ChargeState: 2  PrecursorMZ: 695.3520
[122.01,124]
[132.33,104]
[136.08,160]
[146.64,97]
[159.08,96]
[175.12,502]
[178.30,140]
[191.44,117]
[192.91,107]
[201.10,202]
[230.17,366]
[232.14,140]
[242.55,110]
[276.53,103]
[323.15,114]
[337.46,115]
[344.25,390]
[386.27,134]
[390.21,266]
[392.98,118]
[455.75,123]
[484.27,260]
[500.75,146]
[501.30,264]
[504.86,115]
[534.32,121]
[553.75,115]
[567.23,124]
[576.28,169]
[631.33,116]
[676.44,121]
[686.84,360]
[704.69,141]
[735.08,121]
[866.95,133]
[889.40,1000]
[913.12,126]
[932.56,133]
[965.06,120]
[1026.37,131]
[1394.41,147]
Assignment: [TMT6plex]-RDPSEGEASGR [0.99]
Modifications: a TMT 6/10/11-plex tag on the N-terminus; Molecular formula: C52[13C]4H93N18[15N]O22; Share of listed intensity explained: 49%; Bond coverage: 6 of 10; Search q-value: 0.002; Residues whose order the peaks leave open: P3-E5, G6-E7, A8-S9
Explained peaks:
  889.40 y9
  175.12 y1
  230.17 intact tag
  686.84 parent-NH3++
  390.21 y4
  501.30 b2
  484.27 b2-NH3
  576.28 y6
  500.75 b7++
  232.14 y2
  386.27 b1
  159.08 internal AS

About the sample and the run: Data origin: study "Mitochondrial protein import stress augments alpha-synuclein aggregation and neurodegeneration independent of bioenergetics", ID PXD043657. Sample organism: Mus musculus. Recorded for this sample: material: spinal cord, Triton X-100 insoluble fraction; extract: 0.5% Triton X-100 insoluble fraction. Proteins were cut into peptides with trypsin. MS/MS acquired on Orbitrap Fusion Lumos.